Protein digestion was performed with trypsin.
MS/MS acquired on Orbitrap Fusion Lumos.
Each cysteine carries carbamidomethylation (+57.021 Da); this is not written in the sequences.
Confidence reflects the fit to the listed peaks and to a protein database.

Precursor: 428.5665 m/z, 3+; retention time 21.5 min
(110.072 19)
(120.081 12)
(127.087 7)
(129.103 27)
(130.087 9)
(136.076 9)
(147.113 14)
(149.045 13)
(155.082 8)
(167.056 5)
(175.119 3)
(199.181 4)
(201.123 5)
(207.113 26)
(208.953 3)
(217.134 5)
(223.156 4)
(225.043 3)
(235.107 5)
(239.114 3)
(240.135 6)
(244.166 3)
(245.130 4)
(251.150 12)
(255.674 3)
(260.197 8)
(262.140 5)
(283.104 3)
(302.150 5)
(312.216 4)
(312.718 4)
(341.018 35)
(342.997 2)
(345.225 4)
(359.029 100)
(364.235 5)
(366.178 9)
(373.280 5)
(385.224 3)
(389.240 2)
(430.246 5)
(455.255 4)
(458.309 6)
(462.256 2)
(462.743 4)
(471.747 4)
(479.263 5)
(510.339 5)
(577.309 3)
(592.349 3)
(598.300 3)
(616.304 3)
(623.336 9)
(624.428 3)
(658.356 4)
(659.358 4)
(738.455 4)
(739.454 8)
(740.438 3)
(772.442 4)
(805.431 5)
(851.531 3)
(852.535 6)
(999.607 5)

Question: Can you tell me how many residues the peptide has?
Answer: Number of residues: 11.

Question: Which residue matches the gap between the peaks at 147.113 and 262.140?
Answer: The step is 115.027; aspartate (D) has residue mass 115.027 and matches it.

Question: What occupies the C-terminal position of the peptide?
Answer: K, lysine.

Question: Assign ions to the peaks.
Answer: y1 (147.113), y2 (262.140), y4 (462.256), y7 (805.431), y8²⁺ (471.747), b4 (479.263), b4²⁺ (240.135), y1-H2O (129.103), y1-NH3 (130.087), y8-H2O²⁺ (462.743), a2 (201.123), immonium H (110.072)

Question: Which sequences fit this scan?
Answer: {"LDLHTLESLDK": "secure, 99%"}

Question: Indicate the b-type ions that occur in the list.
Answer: b4.

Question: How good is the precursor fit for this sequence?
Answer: Compared with the calculated m/z (428.5662), the error amounts to +0.6 ppm.

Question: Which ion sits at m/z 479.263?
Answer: Peak at m/z 479.263, assigned b4: the first 4 residues (LDLH), charge 1+.